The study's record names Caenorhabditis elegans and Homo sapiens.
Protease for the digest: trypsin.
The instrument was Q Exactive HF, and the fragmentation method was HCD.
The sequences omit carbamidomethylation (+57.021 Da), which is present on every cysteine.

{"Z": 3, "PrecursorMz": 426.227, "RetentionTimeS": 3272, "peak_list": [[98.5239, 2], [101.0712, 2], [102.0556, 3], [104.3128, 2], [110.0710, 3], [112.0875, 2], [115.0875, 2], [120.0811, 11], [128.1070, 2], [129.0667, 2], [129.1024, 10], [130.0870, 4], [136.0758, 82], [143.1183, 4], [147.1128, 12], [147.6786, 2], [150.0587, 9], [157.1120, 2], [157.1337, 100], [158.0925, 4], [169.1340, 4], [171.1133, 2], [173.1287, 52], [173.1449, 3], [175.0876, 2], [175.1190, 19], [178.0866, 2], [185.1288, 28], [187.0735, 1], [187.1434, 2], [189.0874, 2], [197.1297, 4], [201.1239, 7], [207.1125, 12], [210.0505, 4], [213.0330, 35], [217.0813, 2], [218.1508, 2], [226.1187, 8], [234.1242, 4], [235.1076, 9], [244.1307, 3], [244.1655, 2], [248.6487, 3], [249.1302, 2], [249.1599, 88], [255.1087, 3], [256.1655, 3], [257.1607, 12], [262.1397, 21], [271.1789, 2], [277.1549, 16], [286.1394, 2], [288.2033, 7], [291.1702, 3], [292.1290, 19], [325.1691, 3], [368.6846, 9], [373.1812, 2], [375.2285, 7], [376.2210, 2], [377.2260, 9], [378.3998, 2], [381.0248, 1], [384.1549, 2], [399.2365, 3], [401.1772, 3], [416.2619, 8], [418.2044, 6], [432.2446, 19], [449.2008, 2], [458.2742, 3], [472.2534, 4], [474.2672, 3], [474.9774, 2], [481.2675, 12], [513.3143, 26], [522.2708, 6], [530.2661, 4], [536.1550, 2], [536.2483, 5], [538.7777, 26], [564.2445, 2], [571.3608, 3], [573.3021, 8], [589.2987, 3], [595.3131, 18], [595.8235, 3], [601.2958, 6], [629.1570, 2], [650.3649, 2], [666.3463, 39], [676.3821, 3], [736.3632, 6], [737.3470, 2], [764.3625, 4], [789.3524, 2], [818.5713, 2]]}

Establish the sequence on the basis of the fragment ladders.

Precursor: m/z 426.227; charge: 3+; neutral mass: 1275.659 Da.

The y series goes from the C-terminus, and its starting value is water plus a proton (19.018):
y1 175.1190: +156.1012 = R
y2 288.2033: +113.0843 = L/I
y3 416.2619: +128.0586 = Q
y4 513.3143: +97.0524 = P
y5 676.3821: +163.0678 = Y
Between the last y ion and the whole peptide (MH+): 600.28 = an open gap

The b-ion series, read from the N-terminus, with a start of 1.007 (one proton):
b2 201.1239: +200.1166 = a gap, perhaps L/I + S, or T + V
b4 472.2534: +271.1295 = a gap, perhaps D + R
b5 601.2958: +129.0424 = E
b6 764.3625: +163.0667 = Y

The steps fix {200.1166}{271.1295}EYPQLR, where a mass stands for residues that they leave open. Any L could be I.

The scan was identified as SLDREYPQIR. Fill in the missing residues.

Gap 200.1166 -> SL (200.116)
Gap 271.1295 -> DR (271.128)
The peptide's calculated mass is 1275.657 Da.

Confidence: firm
Peak assignments:
mz,ion
101.0712,Q immonium
102.0556,E immonium
112.0875,R-NH3 immonium
136.0758,Y immonium
158.0925,y1-NH3
173.1287,a2
175.1190,y1
201.1239,b2
248.6487,y4-NH3 2+
257.1607,y4 2+
271.1789,y2-NH3
288.2033,y2
399.2365,y3-NH3
401.1772,int. DRE
416.2619,y3
472.2534,b4
481.2675,y7 2+
513.3143,y4
530.2661,y8-NH3 2+
538.7777,y8 2+
564.2445,int. DREY
573.3021,a5
601.2958,b5
676.3821,y5
736.3632,a6
764.3625,b6